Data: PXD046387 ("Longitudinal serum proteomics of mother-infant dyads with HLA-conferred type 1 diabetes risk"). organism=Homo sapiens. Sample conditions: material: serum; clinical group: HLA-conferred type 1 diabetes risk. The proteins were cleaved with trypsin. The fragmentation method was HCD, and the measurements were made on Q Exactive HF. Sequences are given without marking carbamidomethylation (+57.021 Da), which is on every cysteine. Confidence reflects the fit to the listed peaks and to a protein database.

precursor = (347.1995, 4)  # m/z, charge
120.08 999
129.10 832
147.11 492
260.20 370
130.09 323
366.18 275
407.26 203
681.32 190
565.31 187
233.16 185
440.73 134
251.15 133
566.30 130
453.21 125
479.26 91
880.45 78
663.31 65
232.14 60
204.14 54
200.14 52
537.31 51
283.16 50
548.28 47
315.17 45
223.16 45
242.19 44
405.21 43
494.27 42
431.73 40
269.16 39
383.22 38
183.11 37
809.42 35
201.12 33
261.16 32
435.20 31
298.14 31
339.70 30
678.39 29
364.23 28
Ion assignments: 147.11: y1, 260.20: y2, 407.26: y3, 204.14: y3++, 200.14: b2, 315.17: b3, 565.31: b5, 283.16: b5++, 678.39: b6, 339.70: b6++, 383.22: b7++, 880.45: b8, 440.73: b8++, 129.10: y1-H2O, 130.09: y1-NH3, 242.19: y2-H2O, 183.11: b2-NH3, 298.14: b3-NH3, 548.28: b5-NH3, 431.73: b8-H2O++, 537.31: a5, 201.12: int(LS), 223.16: int(LH-CO), 233.16: int(FL-CO), 251.15: int(LH), 261.16: int(FL), 364.23: int(LHL), 366.18: int(DLH), 453.21: int(HLSD), 479.26: int(DLHL), 494.27: int(KDLH), 120.08: F immonium
Best match: AKDLHLSDVFLK
How sure: 99%
PTMs: none
Elemental formula: C64H104N16O18
Calculated mass: 1384.7715 Da
Error: -1.8 ppm
Cleavages seen: 9 of 11
Protein match: Complement component C6 (C6, P13671)
Location: 329-340
Taxon: Homo sapiens
Precursor neutral mass: 1384.769 Da
Order taken from the database: A1-K2, L4-H5